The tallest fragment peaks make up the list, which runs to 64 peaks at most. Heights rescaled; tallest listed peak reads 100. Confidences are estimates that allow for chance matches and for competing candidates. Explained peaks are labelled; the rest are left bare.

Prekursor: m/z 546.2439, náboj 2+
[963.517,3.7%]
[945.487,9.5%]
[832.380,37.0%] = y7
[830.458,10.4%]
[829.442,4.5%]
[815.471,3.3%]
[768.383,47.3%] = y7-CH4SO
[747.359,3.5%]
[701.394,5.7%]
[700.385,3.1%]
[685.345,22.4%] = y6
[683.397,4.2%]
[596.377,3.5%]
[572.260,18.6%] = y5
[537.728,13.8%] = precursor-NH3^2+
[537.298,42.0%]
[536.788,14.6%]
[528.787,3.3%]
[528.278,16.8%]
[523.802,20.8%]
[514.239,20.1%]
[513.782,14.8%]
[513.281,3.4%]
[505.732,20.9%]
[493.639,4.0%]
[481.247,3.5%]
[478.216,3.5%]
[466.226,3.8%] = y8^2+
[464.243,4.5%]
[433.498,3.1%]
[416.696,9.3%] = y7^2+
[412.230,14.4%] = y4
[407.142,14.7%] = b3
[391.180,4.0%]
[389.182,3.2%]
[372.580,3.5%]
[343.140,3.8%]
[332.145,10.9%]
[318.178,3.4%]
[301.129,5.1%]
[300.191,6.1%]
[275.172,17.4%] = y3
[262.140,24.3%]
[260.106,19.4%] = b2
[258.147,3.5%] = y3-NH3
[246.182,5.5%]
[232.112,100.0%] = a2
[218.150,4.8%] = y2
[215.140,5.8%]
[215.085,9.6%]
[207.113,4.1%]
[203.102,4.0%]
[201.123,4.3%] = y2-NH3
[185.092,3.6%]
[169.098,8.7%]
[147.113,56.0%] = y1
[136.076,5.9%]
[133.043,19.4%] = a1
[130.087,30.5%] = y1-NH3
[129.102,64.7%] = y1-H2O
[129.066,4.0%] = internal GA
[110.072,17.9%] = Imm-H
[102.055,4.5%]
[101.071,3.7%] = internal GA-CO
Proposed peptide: C(cam)VM(ox)LC(cam)HGAK
Assignment confidence: 99%
Not ruled out: n/a
Modifications: carbamidomethylation on C1, oxidation on M3 and carbamidomethylation on C5
Chemical formula: C43H74N14O13S3
Error: +1.0 ppm
Explained intensity: 61%
Bonds covered: 8 of 8
Source protein: Long-chain-fatty-acid--CoA ligase 1 (ACSL1, P33121)
Species: Homo sapiens
Order not fixed by the main ion series: none

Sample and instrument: Sample organism: Homo sapiens. Sample conditions: method: Q Exactive, LC-MS/MS. Which fragmentation method? HCD.